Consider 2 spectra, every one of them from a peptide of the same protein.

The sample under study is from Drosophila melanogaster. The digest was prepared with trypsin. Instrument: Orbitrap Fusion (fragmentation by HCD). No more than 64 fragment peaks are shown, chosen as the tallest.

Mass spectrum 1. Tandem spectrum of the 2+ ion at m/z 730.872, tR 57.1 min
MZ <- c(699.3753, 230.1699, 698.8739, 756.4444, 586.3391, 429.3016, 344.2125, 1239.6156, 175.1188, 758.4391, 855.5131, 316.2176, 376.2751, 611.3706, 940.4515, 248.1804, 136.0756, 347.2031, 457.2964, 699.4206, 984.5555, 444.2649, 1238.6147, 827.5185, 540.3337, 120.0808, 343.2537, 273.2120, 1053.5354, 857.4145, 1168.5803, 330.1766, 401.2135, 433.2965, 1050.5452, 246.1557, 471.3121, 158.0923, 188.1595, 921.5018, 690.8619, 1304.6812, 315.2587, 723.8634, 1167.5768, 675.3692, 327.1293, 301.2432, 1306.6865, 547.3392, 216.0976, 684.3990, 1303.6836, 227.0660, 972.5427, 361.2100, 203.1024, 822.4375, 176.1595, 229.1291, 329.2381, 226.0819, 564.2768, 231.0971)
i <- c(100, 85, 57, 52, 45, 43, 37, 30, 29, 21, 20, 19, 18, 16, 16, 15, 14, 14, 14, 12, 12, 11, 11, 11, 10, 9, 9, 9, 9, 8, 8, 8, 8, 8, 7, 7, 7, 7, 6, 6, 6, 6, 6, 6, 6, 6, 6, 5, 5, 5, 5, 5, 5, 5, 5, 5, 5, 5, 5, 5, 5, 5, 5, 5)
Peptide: (tmt)-NIM(ox)AFYETAR [firm, 99%]
Labelled peaks: 120.0808 Imm-F; 136.0756 Imm-Y; 158.0923 y1-17; 175.1188 y1; 229.1291 y2-17; 230.1699 whole tag; 246.1557 y2; 316.2176 a1; 330.1766 y3-17; 344.2125 b1; 347.2031 y3; 429.3016 a2; 457.2964 b2; 540.3337 b3-64; 611.3706 b4-64; 675.3692 b4; 698.8739 p-64^2+; 758.4391 b5-64; 822.4375 b5; 857.4145 y7; 921.5018 b6-64; 940.4515 y8-64; 1050.5452 b7-64; 1053.5354 y9-64

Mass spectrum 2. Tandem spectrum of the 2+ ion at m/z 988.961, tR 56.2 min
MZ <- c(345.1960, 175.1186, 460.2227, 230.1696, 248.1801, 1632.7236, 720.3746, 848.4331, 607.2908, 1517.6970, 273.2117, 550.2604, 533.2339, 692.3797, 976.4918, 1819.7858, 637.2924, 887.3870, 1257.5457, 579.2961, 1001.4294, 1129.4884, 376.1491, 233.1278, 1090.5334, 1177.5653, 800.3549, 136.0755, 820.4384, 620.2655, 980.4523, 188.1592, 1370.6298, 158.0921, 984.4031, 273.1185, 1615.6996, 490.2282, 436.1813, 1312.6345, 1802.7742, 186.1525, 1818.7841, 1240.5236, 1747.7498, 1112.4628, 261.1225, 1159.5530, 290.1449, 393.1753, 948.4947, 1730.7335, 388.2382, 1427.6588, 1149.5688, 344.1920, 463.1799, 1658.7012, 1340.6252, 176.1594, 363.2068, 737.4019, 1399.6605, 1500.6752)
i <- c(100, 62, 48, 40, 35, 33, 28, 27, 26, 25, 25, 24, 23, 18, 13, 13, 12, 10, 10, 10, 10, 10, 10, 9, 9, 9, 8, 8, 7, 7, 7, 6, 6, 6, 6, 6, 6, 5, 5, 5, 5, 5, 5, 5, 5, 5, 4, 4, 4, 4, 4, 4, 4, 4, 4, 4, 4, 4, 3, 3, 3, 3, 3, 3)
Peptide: (tmt)-DDFLQQNSYSPYDR [firm, 99%]
Labelled peaks: 136.0755 Imm-Y; 158.0921 y1-17; 175.1186 y1; 230.1696 whole tag; 233.1278 int(PY-28); 261.1225 int(PY); 273.1185 y2-17; 290.1449 y2; 345.1960 b1; 376.1491 int(PYD); 436.1813 y3-17; 460.2227 b2; 463.1799 int(SPYD); 533.2339 y4-17; 550.2604 y4; 579.2961 a3; 607.2908 b3; 620.2655 y5-17; 637.2924 y5; 692.3797 a4; 720.3746 b4; 800.3549 y6; 820.4384 a5; 848.4331 b5; 887.3870 y7; 948.4947 a6; 976.4918 b6; 980.4523 p-17^2+; 984.4031 y8-17; 1001.4294 y8; 1090.5334 b7; 1112.4628 y9-17; 1129.4884 y9; 1149.5688 a8; 1159.5530 b8-18; 1177.5653 b8; 1240.5236 y10-17; 1257.5457 y10; 1312.6345 a9; 1340.6252 b9; 1370.6298 y11; 1399.6605 a10; 1427.6588 b10; 1500.6752 y12-17; 1517.6970 y12; 1615.6996 y13-17; 1632.7236 y13

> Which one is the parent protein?
V-type proton ATPase catalytic subunit A isoform 1 (Vha68-1, P48602).

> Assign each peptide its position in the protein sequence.
DDFLQQNSYSPYDR (514-527), NIMAFYETAR (540-549).

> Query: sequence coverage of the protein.
They cover 4% of the protein, 24 of its 614 residues.